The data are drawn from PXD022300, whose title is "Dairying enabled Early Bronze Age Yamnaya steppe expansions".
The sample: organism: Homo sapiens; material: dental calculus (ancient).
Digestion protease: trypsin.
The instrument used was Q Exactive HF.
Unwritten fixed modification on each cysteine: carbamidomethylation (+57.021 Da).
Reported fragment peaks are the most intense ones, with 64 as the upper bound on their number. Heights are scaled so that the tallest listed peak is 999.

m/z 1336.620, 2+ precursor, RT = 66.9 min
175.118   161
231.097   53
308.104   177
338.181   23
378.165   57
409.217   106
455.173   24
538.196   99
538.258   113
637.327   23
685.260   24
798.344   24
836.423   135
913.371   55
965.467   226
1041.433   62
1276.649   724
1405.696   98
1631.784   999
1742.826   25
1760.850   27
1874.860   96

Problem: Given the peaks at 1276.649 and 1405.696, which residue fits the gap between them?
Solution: Spacing 129.047 -> glutamate (E), residue mass 129.043.

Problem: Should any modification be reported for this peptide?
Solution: None to report.

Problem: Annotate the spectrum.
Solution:
m/z 175.118: y(1)+
m/z 338.181: y(2)+
m/z 409.217: y(3)+
m/z 538.258: y(4)+
m/z 637.327: y(5)+
m/z 836.423: y(7)+
m/z 965.467: y(8)+
m/z 1276.649: y(11)+
m/z 1405.696: y(12)+
m/z 1631.784: y(14)+
m/z 1874.860: y(16)+
m/z 231.097: b(2)+
m/z 378.165: b(3)+
m/z 538.196: b(4)+
m/z 685.260: b(5)+
m/z 798.344: b(6)+
m/z 913.371: b(7)+
m/z 1041.433: b(8)+
m/z 1742.826: y(15)-NH3+
m/z 308.104: FC internal
m/z 455.173: FCF internal

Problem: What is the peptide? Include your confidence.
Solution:
1. TEFCFLDQPEEPTIEAQVEAYR - 0.99

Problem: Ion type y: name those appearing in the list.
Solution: y1, y2, y3, y4, y5, y7, y8, y11, y12, y14 and y16.

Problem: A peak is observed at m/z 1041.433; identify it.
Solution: m/z 1041.433 is labelled b(8)+, which refers to the first 8 residues (TEFCFLDQ), charge 1+.

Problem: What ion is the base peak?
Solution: For m/z 1631.784, the assignment is y(14)+: the last 14 residues (PEEPTIEAQVEAYR), charge 1+.

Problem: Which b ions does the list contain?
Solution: b2, b3, b4, b5, b6, b7 and b8.